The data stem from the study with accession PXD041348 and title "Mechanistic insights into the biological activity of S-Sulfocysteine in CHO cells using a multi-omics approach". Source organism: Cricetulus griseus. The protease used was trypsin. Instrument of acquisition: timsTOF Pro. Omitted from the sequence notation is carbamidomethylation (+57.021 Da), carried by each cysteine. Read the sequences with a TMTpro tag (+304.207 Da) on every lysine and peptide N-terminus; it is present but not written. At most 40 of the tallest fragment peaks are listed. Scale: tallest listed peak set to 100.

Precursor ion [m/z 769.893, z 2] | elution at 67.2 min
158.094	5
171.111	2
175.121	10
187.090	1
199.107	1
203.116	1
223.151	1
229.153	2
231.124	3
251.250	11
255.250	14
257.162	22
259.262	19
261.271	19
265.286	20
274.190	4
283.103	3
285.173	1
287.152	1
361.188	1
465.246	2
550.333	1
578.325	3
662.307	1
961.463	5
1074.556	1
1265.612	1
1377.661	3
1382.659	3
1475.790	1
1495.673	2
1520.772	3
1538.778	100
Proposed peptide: CIPTTSGEDVR
Posterior probability: 0.99
Molecular formula: C57[13C]7H108N16[15N]2O23S
Calculated monoisotopic mass: 1537.7731 Da
Share of listed intensity explained: 21%
Measured neutral mass: 1537.771 Da
Termini: one end was not made by the enzyme
Peaks accounted for:
158.094	5 "y1-NH3"
171.111	2 "unassigned"
175.121	10 "y1"
187.090	1 "unassigned"
199.107	1 "unassigned"
203.116	1 "unassigned"
223.151	1 "unassigned"
229.153	2 "unassigned"
231.124	3 "unassigned"
251.250	11 "unassigned"
255.250	14 "unassigned"
257.162	22 "y2-NH3"
259.262	19 "unassigned"
261.271	19 "unassigned"
265.286	20 "unassigned"
274.190	4 "y2"
283.103	3 "unassigned"
285.173	1 "unassigned"
287.152	1 "unassigned"
361.188	1 "unassigned"
465.246	2 "b1"
550.333	1 "a2"
578.325	3 "b2"
662.307	1 "y6"
961.463	5 "y9"
1074.556	1 "y10"
1265.612	1 "b9"
1377.661	3 "unassigned"
1382.659	3 "unassigned"
1475.790	1 "unassigned"
1495.673	2 "unassigned"
1520.772	3 "unassigned"
1538.778	100 "unassigned"